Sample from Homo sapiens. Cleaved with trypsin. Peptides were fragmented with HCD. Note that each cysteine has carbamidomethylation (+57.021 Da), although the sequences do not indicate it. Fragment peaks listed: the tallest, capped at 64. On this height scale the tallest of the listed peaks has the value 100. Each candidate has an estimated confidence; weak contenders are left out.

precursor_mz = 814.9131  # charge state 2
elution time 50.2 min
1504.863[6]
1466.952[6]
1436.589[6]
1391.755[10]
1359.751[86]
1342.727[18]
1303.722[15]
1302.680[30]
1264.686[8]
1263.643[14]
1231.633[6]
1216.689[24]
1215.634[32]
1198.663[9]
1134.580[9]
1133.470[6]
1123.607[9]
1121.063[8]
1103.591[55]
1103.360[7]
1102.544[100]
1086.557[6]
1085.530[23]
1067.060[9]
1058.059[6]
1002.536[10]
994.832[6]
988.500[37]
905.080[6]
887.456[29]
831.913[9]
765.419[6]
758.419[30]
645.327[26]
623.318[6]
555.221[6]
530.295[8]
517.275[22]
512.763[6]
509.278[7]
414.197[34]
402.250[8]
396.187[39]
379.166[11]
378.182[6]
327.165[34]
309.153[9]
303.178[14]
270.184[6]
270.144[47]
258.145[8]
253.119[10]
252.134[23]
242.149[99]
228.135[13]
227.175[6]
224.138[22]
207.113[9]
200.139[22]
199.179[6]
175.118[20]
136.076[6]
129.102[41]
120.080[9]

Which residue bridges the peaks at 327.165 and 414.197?
gap=87.032; residue=serine (S); residue mass=87.032

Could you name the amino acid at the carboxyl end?
Arginine (R)

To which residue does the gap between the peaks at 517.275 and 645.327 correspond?
Observed difference: 128.052. Matching residue: glutamine (Q). Residue mass: 128.059.

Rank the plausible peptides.
[Acetyl]-NLGSINTELQDVQR
Confidence in the match: 99%

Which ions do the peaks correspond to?
175.12 [y1], 200.14 [int. IN-CO], 228.14 [int. IN], 242.15 [a2], 252.13 [b2-H2O], 253.12 [b2-NH3], 258.15 [int. LGS], 270.14 [b2], 303.18 [y2], 309.15 [b3-H2O], 327.17 [b3], 396.19 [b4-H2O], 402.25 [y3], 414.20 [b4], 509.28 [b5-H2O], 517.28 [y4], 623.32 [b6-H2O], 645.33 [y5], 758.42 [y6], 887.46 [y7], 988.50 [y8], 1085.53 [y9-NH3], 1102.54 [y9], 1215.63 [y10], 1302.68 [y11]

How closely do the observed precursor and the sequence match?
Since the calculated m/z is 814.9156, the error works out to -3.0 ppm.

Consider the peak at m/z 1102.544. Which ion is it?
The ion y9 gives the peak at m/z 1102.544; it corresponds to the last 9 residues (NTELQDVQR), charge 1+.

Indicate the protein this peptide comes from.
Vesicle-trafficking protein SEC22b (SEC22B, O75396), residues 134 to 147.